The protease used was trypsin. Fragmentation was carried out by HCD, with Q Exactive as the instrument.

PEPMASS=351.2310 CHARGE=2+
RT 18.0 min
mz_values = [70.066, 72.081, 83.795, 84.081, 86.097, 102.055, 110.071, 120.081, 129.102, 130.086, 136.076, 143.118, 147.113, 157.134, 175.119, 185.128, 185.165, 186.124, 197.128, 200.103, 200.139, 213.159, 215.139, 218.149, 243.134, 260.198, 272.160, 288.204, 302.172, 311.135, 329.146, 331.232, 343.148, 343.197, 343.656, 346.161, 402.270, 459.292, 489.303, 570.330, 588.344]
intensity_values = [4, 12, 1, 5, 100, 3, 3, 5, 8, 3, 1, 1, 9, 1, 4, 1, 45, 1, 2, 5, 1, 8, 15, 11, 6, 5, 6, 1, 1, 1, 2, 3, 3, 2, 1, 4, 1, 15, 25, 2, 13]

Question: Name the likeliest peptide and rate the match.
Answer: LVSAIAK
ID confidence: confident

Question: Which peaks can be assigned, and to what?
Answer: 147.113 y1 | 218.149 y2 | 331.232 y3 | 402.270 y4 | 489.303 y5 | 213.159 b2 | 129.102 y1-H2O | 130.086 y1-NH3 | 200.139 y2-H2O | 185.165 a2 | 157.134 int. AI-CO | 185.128 int. AI | 272.160 int. SAI | 343.197 int. SAIA | 72.081 imm V | 84.081 imm K-NH3 | 86.097 imm L/I